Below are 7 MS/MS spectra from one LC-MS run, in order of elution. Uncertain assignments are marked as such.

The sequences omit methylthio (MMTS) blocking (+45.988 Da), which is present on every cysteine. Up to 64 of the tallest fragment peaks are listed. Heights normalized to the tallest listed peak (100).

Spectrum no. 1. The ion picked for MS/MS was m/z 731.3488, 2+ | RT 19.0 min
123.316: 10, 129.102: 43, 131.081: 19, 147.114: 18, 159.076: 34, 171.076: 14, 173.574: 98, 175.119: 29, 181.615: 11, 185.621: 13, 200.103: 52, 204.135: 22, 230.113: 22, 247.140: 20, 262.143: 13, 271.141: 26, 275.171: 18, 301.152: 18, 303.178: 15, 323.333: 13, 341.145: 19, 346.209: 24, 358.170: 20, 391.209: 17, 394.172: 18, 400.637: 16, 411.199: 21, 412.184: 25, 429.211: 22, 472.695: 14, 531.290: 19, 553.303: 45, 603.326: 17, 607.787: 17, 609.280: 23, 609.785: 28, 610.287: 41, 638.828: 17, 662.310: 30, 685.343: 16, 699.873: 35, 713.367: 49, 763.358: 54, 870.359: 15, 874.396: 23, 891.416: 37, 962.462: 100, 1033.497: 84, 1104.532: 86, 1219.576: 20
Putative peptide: no confident match

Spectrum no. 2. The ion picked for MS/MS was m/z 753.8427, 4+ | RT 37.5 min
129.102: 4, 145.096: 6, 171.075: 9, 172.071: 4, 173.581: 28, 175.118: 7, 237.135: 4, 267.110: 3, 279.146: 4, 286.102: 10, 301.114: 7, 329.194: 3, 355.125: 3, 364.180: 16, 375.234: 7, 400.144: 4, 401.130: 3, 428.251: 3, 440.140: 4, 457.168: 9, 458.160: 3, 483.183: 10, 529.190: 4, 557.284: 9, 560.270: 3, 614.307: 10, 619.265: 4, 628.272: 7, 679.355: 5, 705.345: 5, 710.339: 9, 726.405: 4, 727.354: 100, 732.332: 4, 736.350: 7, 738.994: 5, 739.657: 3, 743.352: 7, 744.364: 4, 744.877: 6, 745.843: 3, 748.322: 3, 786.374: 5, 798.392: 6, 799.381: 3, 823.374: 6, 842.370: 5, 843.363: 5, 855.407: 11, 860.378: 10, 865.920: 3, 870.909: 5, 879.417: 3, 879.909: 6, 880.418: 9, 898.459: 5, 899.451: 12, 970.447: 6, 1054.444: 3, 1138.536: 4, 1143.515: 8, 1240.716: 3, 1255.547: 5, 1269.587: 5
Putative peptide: none found

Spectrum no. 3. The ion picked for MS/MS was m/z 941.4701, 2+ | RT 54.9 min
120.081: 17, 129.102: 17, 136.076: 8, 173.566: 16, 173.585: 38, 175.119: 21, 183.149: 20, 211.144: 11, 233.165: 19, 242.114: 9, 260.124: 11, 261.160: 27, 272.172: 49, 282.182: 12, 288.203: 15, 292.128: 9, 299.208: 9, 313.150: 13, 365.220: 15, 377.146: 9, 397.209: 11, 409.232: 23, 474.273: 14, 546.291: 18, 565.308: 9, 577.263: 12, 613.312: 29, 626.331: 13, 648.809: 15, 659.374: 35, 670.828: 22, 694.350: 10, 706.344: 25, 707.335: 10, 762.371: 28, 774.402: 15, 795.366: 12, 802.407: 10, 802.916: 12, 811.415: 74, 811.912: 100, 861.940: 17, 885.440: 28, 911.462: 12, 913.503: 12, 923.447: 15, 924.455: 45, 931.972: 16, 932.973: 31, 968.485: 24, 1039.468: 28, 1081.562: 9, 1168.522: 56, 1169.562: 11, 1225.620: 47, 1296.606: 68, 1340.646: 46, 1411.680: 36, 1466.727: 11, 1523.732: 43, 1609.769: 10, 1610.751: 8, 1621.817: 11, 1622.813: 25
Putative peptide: DEVQTLREHVEHHPR (toss-up, 60%)
Fragment assignments:
y1 175.119
y2 272.172
y3 409.232
y4 546.291
y6 774.402
y7 911.462
Probably co-isolated: IFVGGIKEDTEEYNLR/2 at m/z 941.98, with b2 261.160, y2 288.203, b5 474.273, y4 565.308, y5 694.350, y8 1039.468, y9 1168.522, y10 1296.606, y13 1523.732, y14 1622.813

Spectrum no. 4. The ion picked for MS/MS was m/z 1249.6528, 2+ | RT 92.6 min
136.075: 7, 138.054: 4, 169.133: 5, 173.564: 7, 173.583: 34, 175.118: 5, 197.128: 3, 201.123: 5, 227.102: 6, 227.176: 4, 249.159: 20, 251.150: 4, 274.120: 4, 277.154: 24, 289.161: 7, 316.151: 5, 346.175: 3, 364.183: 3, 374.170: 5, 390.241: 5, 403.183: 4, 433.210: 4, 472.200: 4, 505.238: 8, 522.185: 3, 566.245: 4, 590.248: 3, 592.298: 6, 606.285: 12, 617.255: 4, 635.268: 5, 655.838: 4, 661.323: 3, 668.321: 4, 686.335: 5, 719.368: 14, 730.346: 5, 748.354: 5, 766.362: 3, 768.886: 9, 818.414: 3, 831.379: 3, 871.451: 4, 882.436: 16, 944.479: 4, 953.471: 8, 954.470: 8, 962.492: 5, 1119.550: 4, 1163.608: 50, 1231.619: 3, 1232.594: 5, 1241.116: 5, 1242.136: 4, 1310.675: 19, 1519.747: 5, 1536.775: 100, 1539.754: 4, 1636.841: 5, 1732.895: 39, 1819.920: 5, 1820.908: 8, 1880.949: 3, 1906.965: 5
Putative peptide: no peptide assigned
Part of the spectrum fits: YILSDSSPVPEFPLAYLTSENR/2 at m/z 1249.62, with y1 175.118, b2 277.154, y2 289.161, b3 390.241, y4 505.238, b5 592.298, y5 606.285, y6 719.368, b7 766.362, y7 882.436, y8 953.471, y10 1163.608, y11 1310.675, y13 1536.775, y15 1732.895, y16 1819.920, y17 1906.965

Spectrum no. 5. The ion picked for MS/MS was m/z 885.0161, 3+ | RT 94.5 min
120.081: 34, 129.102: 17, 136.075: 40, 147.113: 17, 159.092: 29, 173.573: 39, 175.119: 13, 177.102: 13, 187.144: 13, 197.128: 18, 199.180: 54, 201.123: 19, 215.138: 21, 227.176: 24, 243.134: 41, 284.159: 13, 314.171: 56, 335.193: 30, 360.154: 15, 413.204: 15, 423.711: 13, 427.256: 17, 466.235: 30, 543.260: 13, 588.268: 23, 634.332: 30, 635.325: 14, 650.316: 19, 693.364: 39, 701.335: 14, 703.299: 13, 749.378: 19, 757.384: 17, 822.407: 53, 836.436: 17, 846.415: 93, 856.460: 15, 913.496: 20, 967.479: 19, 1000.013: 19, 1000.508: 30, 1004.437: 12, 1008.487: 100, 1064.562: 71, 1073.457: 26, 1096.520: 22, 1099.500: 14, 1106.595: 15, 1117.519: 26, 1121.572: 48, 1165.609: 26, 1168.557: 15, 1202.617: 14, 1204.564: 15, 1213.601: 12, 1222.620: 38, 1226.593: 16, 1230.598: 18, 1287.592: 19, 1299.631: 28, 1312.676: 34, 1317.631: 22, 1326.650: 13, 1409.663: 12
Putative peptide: DGSDYEGWCWPGSASYPDFTNPR (toss-up, 60%)
Fragment assignments:
y1 175.119
y5 634.332
y7 846.415
y7²⁺ 423.711
y9 1096.520
F immonium 120.081
Y immonium 136.075
W immonium 159.092

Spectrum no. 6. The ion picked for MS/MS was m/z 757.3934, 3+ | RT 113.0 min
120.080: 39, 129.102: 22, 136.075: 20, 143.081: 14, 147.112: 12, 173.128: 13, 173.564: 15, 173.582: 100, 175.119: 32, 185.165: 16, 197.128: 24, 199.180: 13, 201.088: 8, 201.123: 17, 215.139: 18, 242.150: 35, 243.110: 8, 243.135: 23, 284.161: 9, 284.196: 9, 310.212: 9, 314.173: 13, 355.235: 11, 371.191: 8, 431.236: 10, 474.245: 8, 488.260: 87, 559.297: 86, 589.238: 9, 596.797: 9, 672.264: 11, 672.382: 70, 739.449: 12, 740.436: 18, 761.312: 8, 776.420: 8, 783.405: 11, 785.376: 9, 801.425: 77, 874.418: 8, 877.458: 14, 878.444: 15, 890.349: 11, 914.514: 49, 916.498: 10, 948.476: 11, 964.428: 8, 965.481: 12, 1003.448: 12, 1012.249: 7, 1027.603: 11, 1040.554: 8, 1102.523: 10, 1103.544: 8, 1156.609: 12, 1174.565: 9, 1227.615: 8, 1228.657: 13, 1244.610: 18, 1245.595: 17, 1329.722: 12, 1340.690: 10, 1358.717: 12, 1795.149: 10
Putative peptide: not identified

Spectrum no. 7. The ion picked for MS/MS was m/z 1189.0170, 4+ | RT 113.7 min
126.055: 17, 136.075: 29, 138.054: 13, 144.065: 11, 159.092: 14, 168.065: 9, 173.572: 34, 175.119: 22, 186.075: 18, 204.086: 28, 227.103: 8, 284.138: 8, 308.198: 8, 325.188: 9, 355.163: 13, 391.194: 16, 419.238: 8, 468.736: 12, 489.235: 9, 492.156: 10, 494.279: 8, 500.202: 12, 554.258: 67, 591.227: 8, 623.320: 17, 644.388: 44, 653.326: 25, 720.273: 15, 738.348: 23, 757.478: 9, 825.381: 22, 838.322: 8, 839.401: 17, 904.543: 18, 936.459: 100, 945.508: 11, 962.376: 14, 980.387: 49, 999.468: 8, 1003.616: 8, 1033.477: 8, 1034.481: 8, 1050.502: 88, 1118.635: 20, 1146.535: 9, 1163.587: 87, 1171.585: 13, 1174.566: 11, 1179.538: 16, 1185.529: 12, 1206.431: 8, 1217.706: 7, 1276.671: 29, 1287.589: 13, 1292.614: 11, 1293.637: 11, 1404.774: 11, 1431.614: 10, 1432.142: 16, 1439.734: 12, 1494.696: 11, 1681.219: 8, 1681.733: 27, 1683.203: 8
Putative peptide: no reliable match

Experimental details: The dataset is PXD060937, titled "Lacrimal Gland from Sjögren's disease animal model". Species sampled: Mus musculus. Enzymatic digestion was performed using trypsin. Fragment spectra were generated by HCD and measured on Orbitrap Fusion ETD.